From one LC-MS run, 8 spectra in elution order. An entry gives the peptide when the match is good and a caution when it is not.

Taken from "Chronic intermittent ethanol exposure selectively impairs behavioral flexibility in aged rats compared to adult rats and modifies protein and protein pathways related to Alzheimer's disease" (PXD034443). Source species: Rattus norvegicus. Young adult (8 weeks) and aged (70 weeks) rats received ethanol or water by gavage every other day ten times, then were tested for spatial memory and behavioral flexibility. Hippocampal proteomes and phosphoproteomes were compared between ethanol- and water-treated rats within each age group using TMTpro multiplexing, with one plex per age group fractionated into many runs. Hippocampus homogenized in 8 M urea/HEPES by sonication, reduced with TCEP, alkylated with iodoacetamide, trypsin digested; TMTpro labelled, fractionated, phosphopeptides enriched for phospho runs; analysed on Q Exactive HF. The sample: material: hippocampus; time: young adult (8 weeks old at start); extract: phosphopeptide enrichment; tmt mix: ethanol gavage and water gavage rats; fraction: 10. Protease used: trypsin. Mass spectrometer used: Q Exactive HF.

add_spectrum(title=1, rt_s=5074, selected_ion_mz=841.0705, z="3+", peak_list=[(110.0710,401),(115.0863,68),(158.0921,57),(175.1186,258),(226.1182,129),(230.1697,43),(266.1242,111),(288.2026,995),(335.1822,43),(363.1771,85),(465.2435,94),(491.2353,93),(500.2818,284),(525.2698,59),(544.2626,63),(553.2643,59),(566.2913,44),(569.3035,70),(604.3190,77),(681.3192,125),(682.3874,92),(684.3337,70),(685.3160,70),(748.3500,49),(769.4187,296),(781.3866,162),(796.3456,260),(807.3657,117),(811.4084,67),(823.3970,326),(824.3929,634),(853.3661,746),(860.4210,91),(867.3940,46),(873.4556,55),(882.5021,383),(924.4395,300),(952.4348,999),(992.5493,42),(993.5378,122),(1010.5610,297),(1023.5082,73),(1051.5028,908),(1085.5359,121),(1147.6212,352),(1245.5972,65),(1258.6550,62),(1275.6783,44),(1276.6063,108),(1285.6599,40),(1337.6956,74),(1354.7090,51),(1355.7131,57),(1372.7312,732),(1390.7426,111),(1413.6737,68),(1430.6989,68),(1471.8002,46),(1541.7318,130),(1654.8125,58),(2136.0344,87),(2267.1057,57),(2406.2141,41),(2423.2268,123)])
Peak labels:
m/z 288.2026: y2+
m/z 1372.7312: y12-H3PO4+
m/z 110.0710: imm(H)
m/z 882.5021: y8-H3PO4+
m/z 1147.6212: y10-H3PO4+
m/z 1010.5610: y9-H3PO4+
m/z 769.4187: y7-H3PO4+
m/z 500.2818: y4+
m/z 175.1186: y1+
m/z 681.3192: b3+
m/z 465.2435: b1+
m/z 491.2353: PQHQ internal
m/z 682.3874: y6-H3PO4+
m/z 363.1771: PQH internal
m/z 604.3190: PQHQL internal
m/z 569.3035: y5-H3PO4+
m/z 1245.5972: y10+
m/z 158.0921: y1-NH3+
m/z 867.3940: y7+
m/z 1471.8002: y13-H3PO4+
m/z 566.2913: b2+
m/z 1275.6783: y11-H3PO4+
Candidates, best first:
* [TMTpro]-C[Carbamidomethyl]TDNGVVPQHQLSIS[Phospho]PDIR with an M+1 precursor (0.40)

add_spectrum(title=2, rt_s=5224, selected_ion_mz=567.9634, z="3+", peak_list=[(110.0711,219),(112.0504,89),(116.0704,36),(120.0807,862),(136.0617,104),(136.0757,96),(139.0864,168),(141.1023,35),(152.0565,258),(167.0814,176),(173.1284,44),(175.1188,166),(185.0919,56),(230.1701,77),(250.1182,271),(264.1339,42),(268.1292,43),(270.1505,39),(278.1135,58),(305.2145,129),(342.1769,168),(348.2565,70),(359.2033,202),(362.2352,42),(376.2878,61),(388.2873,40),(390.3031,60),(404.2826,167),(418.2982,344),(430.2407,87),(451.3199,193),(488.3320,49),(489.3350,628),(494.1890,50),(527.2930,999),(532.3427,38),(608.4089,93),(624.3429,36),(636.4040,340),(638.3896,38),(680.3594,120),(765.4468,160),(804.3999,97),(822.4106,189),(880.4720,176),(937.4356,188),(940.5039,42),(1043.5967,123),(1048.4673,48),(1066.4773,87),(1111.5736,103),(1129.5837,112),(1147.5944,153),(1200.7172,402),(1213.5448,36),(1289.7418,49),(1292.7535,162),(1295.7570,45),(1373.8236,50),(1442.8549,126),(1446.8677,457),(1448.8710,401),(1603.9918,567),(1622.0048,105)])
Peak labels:
m/z 527.2930: y5+
m/z 120.0807: imm(F)
m/z 489.3350: b2+
m/z 418.2982: b1+
m/z 636.4040: b3+
m/z 359.2033: y3+
m/z 822.4106: y8+
m/z 937.4356: y9+
m/z 167.0814: S[Dehydrated]P internal
m/z 880.4720: b5+
m/z 139.0864: S[Dehydrated]P-CO internal
m/z 342.1769: y3-NH3+
m/z 175.1188: y1+
m/z 765.4468: b4+
m/z 305.2145: cleaved tag
m/z 804.3999: y8-H2O+
m/z 608.4089: a3+
m/z 430.2407: y4+
m/z 1066.4773: y10+
m/z 390.3031: a1+
m/z 185.0919: PS internal
m/z 1048.4673: y10-H2O+
m/z 264.1339: S[Dehydrated]PP internal
m/z 1213.5448: y11+
m/z 624.3429: y6+
Candidates, best first:
* [TMTpro]-LAFEDES[Dehydrated]PPAPSR (0.80)
* [TMTpro]-LAFEDE[Dehydrated]SPPAPSR (0.10)
The peaks do not settle the modification site.

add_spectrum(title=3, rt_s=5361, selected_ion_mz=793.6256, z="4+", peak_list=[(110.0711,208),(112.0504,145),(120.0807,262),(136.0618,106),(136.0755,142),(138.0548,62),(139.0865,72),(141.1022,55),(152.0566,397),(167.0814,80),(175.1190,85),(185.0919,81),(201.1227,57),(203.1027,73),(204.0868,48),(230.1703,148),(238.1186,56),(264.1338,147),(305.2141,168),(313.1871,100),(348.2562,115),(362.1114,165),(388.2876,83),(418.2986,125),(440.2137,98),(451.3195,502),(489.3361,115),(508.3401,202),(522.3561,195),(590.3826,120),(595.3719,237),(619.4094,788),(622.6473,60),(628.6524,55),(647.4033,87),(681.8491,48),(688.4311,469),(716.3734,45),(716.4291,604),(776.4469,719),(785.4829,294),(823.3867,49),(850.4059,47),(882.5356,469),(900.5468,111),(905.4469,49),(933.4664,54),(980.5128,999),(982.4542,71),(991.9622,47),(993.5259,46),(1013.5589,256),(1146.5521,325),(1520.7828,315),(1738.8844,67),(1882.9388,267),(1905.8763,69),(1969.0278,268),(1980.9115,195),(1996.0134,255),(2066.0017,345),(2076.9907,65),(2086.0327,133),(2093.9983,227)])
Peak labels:
m/z 980.5128: y6+
m/z 619.4094: y3+
m/z 776.4469: b5+
m/z 451.3195: y1+
m/z 688.4311: y4-H3PO4+
m/z 882.5356: y6-H3PO4+
m/z 785.4829: y5-H3PO4+
m/z 1013.5589: b8-H3PO4+
m/z 2093.9983: b18-H3PO4+
m/z 110.0711: imm(H)
m/z 1980.9115: b17-H3PO4+
m/z 522.3561: y2+
m/z 305.2141: cleaved tag
m/z 362.1114: PPS[Phospho] internal
m/z 418.2986: b1+
m/z 590.3826: b3+
m/z 489.3361: b2+
m/z 647.4033: b4+
m/z 982.4542: y15++
m/z 933.4664: y15-H3PO4++
m/z 681.8491: b11-H3PO4++
m/z 850.4059: b14-H3PO4++
m/z 716.3734: y11++
Candidates, best first:
* [TMTpro]-LATGEPAS[Phospho]PHDS[Phospho]LGHSGLPPS[Phospho]PAK[TMTpro] (0.90)
* [TMTpro]-LATGEPAS[Phospho]PHDSLGHS[Phospho]GLPPS[Phospho]PAK[TMTpro] (0.10)
The peaks do not settle the modification site.

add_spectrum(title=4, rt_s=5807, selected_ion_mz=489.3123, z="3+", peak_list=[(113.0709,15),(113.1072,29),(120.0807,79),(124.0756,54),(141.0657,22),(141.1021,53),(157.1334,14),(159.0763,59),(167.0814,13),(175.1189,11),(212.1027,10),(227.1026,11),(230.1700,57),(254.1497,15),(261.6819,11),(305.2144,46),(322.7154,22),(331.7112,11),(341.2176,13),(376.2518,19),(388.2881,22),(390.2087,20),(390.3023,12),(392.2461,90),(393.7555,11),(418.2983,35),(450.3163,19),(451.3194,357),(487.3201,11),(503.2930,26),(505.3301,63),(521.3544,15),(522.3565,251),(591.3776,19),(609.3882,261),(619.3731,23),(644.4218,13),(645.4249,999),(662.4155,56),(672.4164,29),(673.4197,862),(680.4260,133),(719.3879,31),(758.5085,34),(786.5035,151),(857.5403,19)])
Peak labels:
m/z 645.4249: a4+
m/z 673.4197: b4+
m/z 451.3194: y1+
m/z 609.3882: y3+
m/z 522.3565: y2+
m/z 786.5035: b5+
m/z 680.4260: y4+
m/z 392.2461: b1+
m/z 505.3301: b2+
m/z 159.0763: AS internal
m/z 662.4155: y4-H2O+
m/z 305.2144: cleaved tag
m/z 758.5085: a5+
m/z 141.0657: AS-H2O internal
m/z 591.3776: y3-H2O+
m/z 857.5403: b6+
m/z 261.6819: y2++
m/z 331.7112: y4-H2O++
m/z 487.3201: b2-H2O+
Candidates, best first:
* [TMTpro]-SLS[Dehydrated]VIASAK[TMTpro] (0.85)

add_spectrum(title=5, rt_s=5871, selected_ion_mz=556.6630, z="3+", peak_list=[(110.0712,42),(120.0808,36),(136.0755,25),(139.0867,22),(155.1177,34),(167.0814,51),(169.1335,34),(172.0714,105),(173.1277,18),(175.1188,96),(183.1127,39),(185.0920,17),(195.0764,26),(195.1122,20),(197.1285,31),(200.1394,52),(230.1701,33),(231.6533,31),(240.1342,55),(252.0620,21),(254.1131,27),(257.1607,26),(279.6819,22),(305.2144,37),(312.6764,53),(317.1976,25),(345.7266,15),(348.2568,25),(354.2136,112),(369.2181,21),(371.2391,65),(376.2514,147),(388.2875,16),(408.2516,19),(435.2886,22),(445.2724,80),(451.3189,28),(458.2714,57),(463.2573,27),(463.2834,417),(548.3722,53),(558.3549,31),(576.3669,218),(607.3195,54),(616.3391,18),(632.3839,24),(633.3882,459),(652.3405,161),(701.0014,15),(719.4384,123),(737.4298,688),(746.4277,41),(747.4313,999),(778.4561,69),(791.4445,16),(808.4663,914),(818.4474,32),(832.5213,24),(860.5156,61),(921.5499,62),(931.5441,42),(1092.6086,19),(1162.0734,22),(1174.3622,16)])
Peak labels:
m/z 747.4313: b5+
m/z 808.4663: y8+
m/z 737.4298: y7+
m/z 633.3882: b4+
m/z 463.2834: b2+
m/z 576.3669: b3+
m/z 376.2514: b1+
m/z 719.4384: a5+
m/z 354.2136: y3-NH3+
m/z 172.0714: GN internal
m/z 175.1188: y1+
m/z 445.2724: b2-H2O+
m/z 371.2391: y3+
m/z 921.5499: y9+
m/z 860.5156: b6+
m/z 458.2714: y4+
m/z 607.3195: y6-NH3+
m/z 548.3722: a3+
m/z 312.6764: y6++
m/z 167.0814: S[Dehydrated]P internal
m/z 931.5441: b7+
m/z 183.1127: LS[Dehydrated] internal
m/z 305.2144: cleaved tag
m/z 155.1177: LS[Dehydrated]-CO internal
m/z 169.1335: PV-CO internal
m/z 197.1285: PV internal
m/z 558.3549: b3-H2O+
m/z 254.1131: S[Dehydrated]PS internal
m/z 257.1607: y2-NH3+
m/z 348.2568: a1+
m/z 832.5213: a6+
m/z 435.2886: a2+
m/z 139.0867: S[Dehydrated]P-CO internal
m/z 369.2181: y7++
m/z 1092.6086: y11+
m/z 185.0920: PS internal
m/z 791.4445: y8-NH3+
Candidates, best first:
* [TMTpro]-ASIGNIALS[Dehydrated]PSPVR (0.85)

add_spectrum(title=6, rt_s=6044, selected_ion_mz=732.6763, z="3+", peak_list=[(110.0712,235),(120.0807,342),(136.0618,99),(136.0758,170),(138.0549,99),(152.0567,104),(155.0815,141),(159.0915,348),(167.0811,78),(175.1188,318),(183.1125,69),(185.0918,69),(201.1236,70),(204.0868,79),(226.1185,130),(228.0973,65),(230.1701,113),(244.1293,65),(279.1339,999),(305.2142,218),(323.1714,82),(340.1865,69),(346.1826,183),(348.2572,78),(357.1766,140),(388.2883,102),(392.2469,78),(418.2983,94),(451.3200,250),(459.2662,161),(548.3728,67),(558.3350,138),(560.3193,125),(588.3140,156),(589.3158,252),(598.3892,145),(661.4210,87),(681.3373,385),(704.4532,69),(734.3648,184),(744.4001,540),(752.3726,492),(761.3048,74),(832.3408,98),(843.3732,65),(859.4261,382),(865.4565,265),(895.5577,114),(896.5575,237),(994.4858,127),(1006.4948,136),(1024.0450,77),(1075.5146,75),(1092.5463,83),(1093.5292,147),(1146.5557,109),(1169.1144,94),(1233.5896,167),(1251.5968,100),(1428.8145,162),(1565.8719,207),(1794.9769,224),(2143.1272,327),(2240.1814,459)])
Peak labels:
m/z 744.4001: y7+
m/z 752.3726: b5+
m/z 681.3373: b4+
m/z 859.4261: y8+
m/z 120.0807: imm(F)
m/z 175.1188: y1+
m/z 865.4565: b6+
m/z 305.2142: cleaved tag
m/z 734.3648: b5-H2O+
m/z 346.1826: y3+
m/z 1233.5896: y12-H3PO4+
m/z 459.2662: y4+
m/z 1093.5292: y10+
m/z 558.3350: y5+
m/z 1006.4948: y9+
m/z 1146.5557: y11-H2O+
m/z 1092.5463: b9-H3PO4+
m/z 392.2469: b1+
m/z 1075.5146: y10-H2O+
Candidates, best first:
* [TMTpro]-SSSDALS[Phospho]ASFN[Deamidated]GEVLGNR (0.90)

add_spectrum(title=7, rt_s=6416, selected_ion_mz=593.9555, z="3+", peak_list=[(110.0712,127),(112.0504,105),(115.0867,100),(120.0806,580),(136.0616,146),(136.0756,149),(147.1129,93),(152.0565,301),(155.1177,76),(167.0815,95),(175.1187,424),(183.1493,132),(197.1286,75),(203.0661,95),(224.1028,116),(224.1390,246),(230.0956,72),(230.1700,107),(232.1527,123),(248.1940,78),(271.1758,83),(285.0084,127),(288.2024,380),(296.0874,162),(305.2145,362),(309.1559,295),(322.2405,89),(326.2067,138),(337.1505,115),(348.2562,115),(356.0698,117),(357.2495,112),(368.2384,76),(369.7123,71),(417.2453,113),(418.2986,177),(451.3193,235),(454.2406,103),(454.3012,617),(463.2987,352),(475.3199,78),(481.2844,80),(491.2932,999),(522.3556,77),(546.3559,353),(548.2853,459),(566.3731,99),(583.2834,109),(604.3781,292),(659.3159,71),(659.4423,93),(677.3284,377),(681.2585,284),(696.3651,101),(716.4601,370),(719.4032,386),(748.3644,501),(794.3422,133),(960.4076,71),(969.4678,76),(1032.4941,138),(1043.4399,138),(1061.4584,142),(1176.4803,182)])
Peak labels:
m/z 491.2932: b1+
m/z 748.3644: y6+
m/z 548.2853: y4+
m/z 175.1187: y1+
m/z 719.4032: b3+
m/z 288.2024: y2+
m/z 677.3284: y5+
m/z 305.2145: cleaved tag
m/z 463.2987: a1+
m/z 604.3781: b2+
m/z 1176.4803: y10+
m/z 1061.4584: y9+
m/z 1032.4941: b6+
m/z 1043.4399: y9-H2O+
m/z 417.2453: y3+
m/z 271.1758: y2-NH3+
m/z 659.3159: y5-H2O+
Candidates, best first:
* [TMTpro]-WLDES[Dehydrated]DAEMELR (0.70)
* [TMTpro]-WLDE[Dehydrated]SDAEMELR (0.10)
* [TMTpro]-WLDESD[Dehydrated]AEMELR (0.05)
The peaks do not settle the modification site.

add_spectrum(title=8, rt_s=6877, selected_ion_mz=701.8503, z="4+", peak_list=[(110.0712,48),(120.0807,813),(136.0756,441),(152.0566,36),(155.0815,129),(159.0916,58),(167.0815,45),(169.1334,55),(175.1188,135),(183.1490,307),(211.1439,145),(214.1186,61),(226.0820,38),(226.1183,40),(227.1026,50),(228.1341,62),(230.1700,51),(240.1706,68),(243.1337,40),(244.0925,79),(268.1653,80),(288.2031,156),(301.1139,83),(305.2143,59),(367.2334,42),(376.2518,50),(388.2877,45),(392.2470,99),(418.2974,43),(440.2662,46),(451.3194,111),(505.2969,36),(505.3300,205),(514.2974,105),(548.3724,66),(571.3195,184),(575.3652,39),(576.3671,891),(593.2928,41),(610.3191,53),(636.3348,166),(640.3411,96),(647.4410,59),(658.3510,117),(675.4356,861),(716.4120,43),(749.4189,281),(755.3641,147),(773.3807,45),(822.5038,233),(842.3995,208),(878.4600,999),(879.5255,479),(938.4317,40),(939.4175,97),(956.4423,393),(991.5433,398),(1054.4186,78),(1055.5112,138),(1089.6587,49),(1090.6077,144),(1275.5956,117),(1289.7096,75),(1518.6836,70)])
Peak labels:
m/z 576.3671: b3+
m/z 675.4356: b4+
m/z 120.0807: imm(F)
m/z 879.5255: b6+
m/z 136.0756: imm(Y)
m/z 956.4423: y9-H3PO4+
m/z 183.1490: PI-CO internal
m/z 822.5038: b5+
m/z 842.3995: y8-H3PO4+
m/z 505.3300: b2+
m/z 571.3195: y5+
m/z 288.2031: y2+
m/z 755.3641: y7-H2O+
m/z 211.1439: PI internal
m/z 1055.5112: y10-H3PO4+
m/z 175.1188: y1+
m/z 155.0815: GP internal
m/z 658.3510: y6+
m/z 1275.5956: y12-H3PO4+
m/z 514.2974: y4+
m/z 392.2470: b1+
m/z 640.3411: y6-H2O+
m/z 301.1139: NEG internal
m/z 268.1653: GPI internal
m/z 244.0925: NE internal
m/z 1054.4186: y9+
m/z 1518.6836: y14-H3PO4+
m/z 548.3724: a3+
m/z 214.1186: VN internal
m/z 305.2143: cleaved tag
m/z 647.4410: a4+
m/z 610.3191: PIVNEG internal
m/z 227.1026: PE internal
m/z 1089.6587: b8+
m/z 773.3807: y7+
m/z 367.2334: GPIV internal
m/z 243.1337: EL internal
m/z 226.0820: NE-H2O internal
Candidates, best first:
* [TMTpro]-SIAVFGPIVNEGYVNS[Phospho]DSGPELR (0.90)
* [TMTpro]-SIAVFGPIVNEGYVNSDS[Phospho]GPELR (0.10)
The peaks do not settle the modification site.